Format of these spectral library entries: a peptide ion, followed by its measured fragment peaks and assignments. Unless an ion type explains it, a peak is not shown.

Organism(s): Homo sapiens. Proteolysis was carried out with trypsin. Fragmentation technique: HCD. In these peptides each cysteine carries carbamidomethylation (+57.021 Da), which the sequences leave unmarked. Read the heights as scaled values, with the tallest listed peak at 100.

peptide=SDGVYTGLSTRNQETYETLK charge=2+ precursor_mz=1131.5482
<peaks>
129.101	20 y1-H2O
136.075	15 imm. Y
147.112	52 y1
260.086	50 b3
260.196	39 y2
331.160	31 a4
359.154	67 b4
361.244	64 y3
490.287	25 y4
522.220	26 b5
754.404	22 y6
793.378	15 b8
952.472	38 y16²⁺
1001.970	13 b18²⁺
1030.505	100 y18²⁺
1122.544	82 precursor-H2O²⁺
1125.552	10 y9
</peaks>
Certainty: 99%

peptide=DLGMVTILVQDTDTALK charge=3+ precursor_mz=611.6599
<peaks>
101.072	5 imm. Q
129.103	3 y1-H2O
130.087	3 y1-NH3
147.112	16 y1
161.074	3 internal-GM-CO
185.128	3 internal-AL
185.164	10 internal-LV-CO
187.145	8 internal-TI-CO
189.069	8 internal-GM
199.181	5 internal-IL-CO
201.123	100 a2
213.160	4 internal-LV
215.139	13 internal-TI
227.177	3 internal-IL
228.134	5 internal-VQ
229.118	20 b2
260.198	4 y2
286.140	25 b3
389.181	4 a4
417.178	5 b4
427.292	3 internal-VTIL
432.281	4 y4
437.221	10 y8-H2O²⁺
547.306	4 y5
599.283	4 b6-H2O
617.292	4 b6
648.351	13 y6
712.370	11 b7-H2O
763.384	33 y7
874.424	18 y8-NH3
891.439	22 y8
990.507	16 y9
1103.584	13 y10
</peaks>
Certainty: 99%

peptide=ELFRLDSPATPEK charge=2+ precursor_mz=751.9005
<peaks>
102.056	2 a1
120.082	6 imm. F
129.103	20 y1-H2O
130.087	19 y1-NH3
147.113	35 y1
171.113	5 internal-TP-CO
199.109	14 internal-TP
215.140	7 a2
227.103	25 internal-PE
243.134	2 b2
258.146	10 y2-H2O
276.156	10 y2
355.199	8 y3-H2O
373.210	100 y3
456.247	3 y4-H2O
474.257	9 y4
515.272	2 b9²⁺
546.306	4 b4
556.794	2 b10-H2O²⁺
605.319	3 b11-H2O²⁺
624.338	2 y6-H2O
642.351	6 y6
687.383	4 y12²⁺
711.372	3 y7-H2O
729.382	12 y7
742.894	42 precursor-H2O²⁺
756.403	3 b6-H2O
757.396	2 b6-NH3
774.418	30 b6
843.439	6 b7-H2O
844.430	5 b7-NH3
861.451	13 b7
957.492	3 y9
1001.545	7 a9
1029.543	15 b9
1102.593	15 a10
1112.576	18 b10-H2O
1130.589	48 b10
1356.685	8 b12
</peaks>
Certainty: 99%